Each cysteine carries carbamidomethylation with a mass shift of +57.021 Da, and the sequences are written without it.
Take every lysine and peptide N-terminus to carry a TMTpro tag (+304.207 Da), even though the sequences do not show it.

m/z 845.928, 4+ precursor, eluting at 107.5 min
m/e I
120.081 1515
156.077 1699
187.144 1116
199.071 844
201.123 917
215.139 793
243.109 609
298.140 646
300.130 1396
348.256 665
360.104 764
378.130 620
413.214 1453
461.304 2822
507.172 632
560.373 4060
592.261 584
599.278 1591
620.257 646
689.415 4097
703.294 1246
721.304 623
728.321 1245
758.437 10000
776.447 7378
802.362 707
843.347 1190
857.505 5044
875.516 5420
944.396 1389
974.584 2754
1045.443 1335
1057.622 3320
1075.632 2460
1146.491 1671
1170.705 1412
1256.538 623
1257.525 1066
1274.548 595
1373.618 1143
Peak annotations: 156.077 y1 +H; 243.109 y2 +S; 300.130 y3 +G; 413.214 y4 +L; 599.278 y6 +GE; 728.321 y7 +E; 843.347 y8 +D; 944.396 y9 +T; 1045.443 y10 +T; 1146.491 y11 +T; 1274.548 y12 +Q; 1373.618 y13 +V; 461.304 b2 +GV; 560.373 b3 +V; 689.415 b4 +E; 776.447 b5 +S; 875.516 b6 +V; 974.584 b7 +V; 1075.632 b8 +T; 1256.538 y12-H2O; 1257.525 y12-NH3; 758.437 b5-H2O; 857.505 b6-H2O; 1057.622 b8-H2O; 1170.705 b9-H2O; 187.144 internal TI-CO; 201.123 internal VT; 215.139 internal TI; 360.104 internal EDD; 378.130 internal DDF; 507.172 internal EDDF; 120.081 immonium F
Possible sequences:
1) GVVESVVTIEDDFITVVQTTTDEGELGSH 0.99
Modifications: only the fixed ones
Theoretical neutral mass: 3379.6843 Da
Intensity explained: 92%
Backbone bonds with an ion: 19 of 28
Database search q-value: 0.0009
Organism: Rattus norvegicus
Specificity: one end was not made by the enzyme

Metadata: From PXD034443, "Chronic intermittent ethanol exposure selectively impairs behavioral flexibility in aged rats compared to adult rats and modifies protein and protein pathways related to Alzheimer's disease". The sample was obtained from Rattus norvegicus. Conditions of this sample: material: hippocampus; time: aged (70 weeks old at start); tmt mix: ethanol gavage and water gavage rats; fraction: 14. Digestion was done with trypsin. MS/MS acquired on Q Exactive HF.